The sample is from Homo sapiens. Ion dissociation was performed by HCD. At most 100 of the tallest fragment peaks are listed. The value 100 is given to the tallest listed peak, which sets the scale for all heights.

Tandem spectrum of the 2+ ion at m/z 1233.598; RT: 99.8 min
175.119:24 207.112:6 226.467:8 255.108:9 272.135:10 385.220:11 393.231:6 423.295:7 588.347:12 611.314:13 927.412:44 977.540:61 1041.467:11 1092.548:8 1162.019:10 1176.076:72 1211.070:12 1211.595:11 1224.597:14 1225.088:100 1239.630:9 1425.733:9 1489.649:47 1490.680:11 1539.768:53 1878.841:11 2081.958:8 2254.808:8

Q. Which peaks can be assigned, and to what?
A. 175.12 (y_1), 255.11 (b_2-NH3), 272.14 (b_2), 385.22 (b_3), 588.35 (y_6), 611.31 (b_5), 927.41 (b_9), 977.54 (y_9), 1041.47 (b_10), 1092.55 (y_10), 1176.08 (y_22 2+), 1224.60 (parent-H2O 2+), 1225.09 (parent-NH3 2+), 1239.63 (y_11), 1425.73 (y_13), 1489.65 (b_14), 1539.77 (y_14), 1878.84 (b_17), 2081.96 (y_20)

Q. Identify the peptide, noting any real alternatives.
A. N(deam)RIPESGGDNSVFDIFELTGAAR
Confidence: 99%
Alternatives: -

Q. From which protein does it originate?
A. Thrombospondin-1 (THBS1, P07996), residues 19 to 41.